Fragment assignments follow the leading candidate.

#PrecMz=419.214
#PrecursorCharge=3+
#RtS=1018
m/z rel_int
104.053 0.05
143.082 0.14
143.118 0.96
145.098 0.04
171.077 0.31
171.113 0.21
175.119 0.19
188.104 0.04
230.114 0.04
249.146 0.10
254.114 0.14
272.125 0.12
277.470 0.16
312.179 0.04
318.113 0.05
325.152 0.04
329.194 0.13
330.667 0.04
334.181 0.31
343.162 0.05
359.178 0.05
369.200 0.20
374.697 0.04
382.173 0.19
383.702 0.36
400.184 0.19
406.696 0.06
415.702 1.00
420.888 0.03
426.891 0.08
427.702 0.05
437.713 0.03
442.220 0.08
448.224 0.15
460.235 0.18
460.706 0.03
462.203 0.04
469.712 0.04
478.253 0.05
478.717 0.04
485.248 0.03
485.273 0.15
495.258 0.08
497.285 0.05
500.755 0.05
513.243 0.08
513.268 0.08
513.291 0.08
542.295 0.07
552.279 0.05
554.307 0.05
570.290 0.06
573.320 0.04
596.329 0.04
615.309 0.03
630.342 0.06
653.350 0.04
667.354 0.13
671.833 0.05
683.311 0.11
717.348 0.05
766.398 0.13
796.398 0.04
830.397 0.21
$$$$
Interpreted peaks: 175.12: y1 +R; 329.19: y3 +GP; 460.24: y4 +M; 573.32: y5 +L; 630.34: y6 +G; 171.11: b2 +GL; 495.26: b6; 796.40: b9 +MGL; 143.12: a2; 325.15: int GP[+15.9949]GP; 359.18: int GLMG; 104.05: imm. M
Putative peptide: GLGP[+15.9949]GPMGLMGPR
Reliability: tentative, 60%
Other contenders: GLGPGPM[+15.9949]GLMGPR (speculative, 10%); GLGPGP[+15.9949]MGLMGPR (speculative, 10%)
Precursor neutral mass: 1254.620 Da

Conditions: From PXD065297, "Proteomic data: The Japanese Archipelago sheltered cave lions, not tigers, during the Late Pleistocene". Recorded for this sample: organism: Panthera tigris; material: bone; setting: modern museum specimen; extract: ammonium bicarbonate extraction, trypsin digestion. Enzyme used for proteolysis: trypsin. Instrument = Orbitrap Exploris 480; fragmentation = HCD.